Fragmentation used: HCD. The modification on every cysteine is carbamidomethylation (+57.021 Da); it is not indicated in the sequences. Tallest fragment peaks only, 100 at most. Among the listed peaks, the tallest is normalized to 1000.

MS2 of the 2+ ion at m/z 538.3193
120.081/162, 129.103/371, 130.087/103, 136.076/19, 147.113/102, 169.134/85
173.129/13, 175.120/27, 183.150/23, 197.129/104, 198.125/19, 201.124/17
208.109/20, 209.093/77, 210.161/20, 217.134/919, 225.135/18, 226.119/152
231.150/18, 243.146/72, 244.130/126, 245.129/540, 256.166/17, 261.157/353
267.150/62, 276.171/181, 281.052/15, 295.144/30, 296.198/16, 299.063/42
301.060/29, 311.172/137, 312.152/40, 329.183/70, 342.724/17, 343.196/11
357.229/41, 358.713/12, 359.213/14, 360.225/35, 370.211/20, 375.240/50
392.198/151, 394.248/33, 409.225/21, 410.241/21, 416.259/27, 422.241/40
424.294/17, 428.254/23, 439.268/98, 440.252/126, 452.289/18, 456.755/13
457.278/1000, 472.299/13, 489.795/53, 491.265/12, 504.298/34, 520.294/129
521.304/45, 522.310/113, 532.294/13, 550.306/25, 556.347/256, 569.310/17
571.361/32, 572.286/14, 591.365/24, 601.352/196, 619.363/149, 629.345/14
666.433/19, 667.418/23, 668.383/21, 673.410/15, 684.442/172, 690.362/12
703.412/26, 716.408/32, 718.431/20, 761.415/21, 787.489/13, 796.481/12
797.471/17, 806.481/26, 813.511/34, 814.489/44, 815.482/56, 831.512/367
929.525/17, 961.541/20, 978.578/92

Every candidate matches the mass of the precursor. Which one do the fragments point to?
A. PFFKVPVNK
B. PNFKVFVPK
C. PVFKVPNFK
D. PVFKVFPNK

A, namely PFFKVPVNK. The matched b and y ions number 18 for A, 4 for B, 8 for C and 11 for D.

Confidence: very strong, 99%
Ions assigned:
immonium F: 120.081
y1-H2O: 129.103
y1-NH3: 130.087
y1: 147.113
internal VP-CO: 169.134
internal VP: 197.129
a2: 217.134
y2-H2O: 243.146
y2-NH3: 244.130
b2: 245.129
y2: 261.157
internal FF-CO: 267.150
internal FK: 276.171
internal FF: 295.144
internal VPV: 296.198
internal PVN: 311.172
y6 2+: 342.724
y3-NH3: 343.196
b6 2+: 358.713
y3: 360.225
internal FKV: 375.240
b3: 392.198
internal VPVN: 410.241
y7 2+: 416.259
internal KVPV: 424.294
y4-H2O: 439.268
y4-NH3: 440.252
b8-NH3 2+: 456.755
y4: 457.278
y8 2+: 489.795
b4: 520.294
internal FFKV: 522.310
y5: 556.347
a5: 591.365
b5-H2O: 601.352
b5: 619.363
y6-NH3: 667.418
y6: 684.442
a7: 787.489
b7-H2O: 797.471
y7-NH3: 814.489
b7: 815.482
y7: 831.512
b8: 929.525
y8: 978.578